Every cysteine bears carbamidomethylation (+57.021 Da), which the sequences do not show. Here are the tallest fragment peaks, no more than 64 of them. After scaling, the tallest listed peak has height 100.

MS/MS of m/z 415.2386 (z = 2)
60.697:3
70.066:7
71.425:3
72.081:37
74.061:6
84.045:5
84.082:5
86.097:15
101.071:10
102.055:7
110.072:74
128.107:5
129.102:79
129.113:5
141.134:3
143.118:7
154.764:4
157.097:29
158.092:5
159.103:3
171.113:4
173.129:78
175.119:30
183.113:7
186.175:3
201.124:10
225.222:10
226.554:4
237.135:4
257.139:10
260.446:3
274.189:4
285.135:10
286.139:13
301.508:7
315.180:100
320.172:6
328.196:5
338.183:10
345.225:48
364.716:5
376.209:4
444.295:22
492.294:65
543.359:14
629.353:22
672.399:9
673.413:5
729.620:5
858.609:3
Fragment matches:
175.119,y1
345.225,y3
492.294,y4
629.353,y5
315.180,y5++
364.716,y6++
201.124,b2
338.183,b3
158.092,y1-NH3
328.196,y3-NH3
183.113,b2-H2O
320.172,b3-H2O
74.061,a1
173.129,a2
143.118,GI-CO internal
171.113,GI internal
237.135,VH internal
257.139,HF-CO internal
285.135,HF internal
72.081,imm(V)
86.097,imm(L/I)
110.072,imm(H)
129.113,imm(R)
Leading candidate: TVHFGIR, confident, 99%
Modifications: none
Mass error: +2.4 ppm
Explained intensity: 68%
Residues whose order the peaks leave open: G5-I6

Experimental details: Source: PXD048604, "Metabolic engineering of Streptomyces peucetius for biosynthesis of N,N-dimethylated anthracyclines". Species of origin: Streptomyces peucetius subsp. caesius. Proteolysis was carried out with trypsin. MS/MS on Q Exactive HF, fragmentation by HCD.